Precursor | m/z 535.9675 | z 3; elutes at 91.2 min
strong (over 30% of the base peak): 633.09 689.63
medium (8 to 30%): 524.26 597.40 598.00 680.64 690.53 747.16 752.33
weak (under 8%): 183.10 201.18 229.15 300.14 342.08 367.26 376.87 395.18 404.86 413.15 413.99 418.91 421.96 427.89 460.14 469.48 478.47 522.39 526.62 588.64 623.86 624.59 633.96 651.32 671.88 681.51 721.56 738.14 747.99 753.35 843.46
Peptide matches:
1. LDLAGRDLTEYLVK, 99%
Modified residues: none; Calculated mass: 1604.8774 Da; Explained intensity: 69%; Cleavages seen: 6 of 13; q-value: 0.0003; Protein match: Actin (KIW84_015779, A0A9D5BRJ8); Protein's organism: Pisum sativum; Residues the ladder does not order: G5-L8, E10-K14
Ions assigned: 689.63 is y12(2+) | 633.09 is y11(2+) | 597.40 is y10(2+) | 747.16 is y13(2+) | 752.33 is y6 | 680.64 is b12(2+) or y12-18(2+) | 395.18 is b4-18 | 427.89 is b8(2+) | 413.15 is b4 | 651.32 is y5 | 753.35 is y6 M+1 | 342.08 is b3

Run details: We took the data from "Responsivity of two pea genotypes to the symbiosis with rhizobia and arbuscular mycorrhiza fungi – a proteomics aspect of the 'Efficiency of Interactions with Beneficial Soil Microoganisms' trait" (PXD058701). The specimen is from Lathyrus oleraceus. Experimental condition: strain: k-3358 (low responsive); material: root; treatment: non-inoculated control; time: 4 weeks growth; medium: non-sterile soil. Enzyme used for proteolysis: trypsin. Setup: LTQ Orbitrap, CID. Fragment m/z values are accurate only to about 0.5.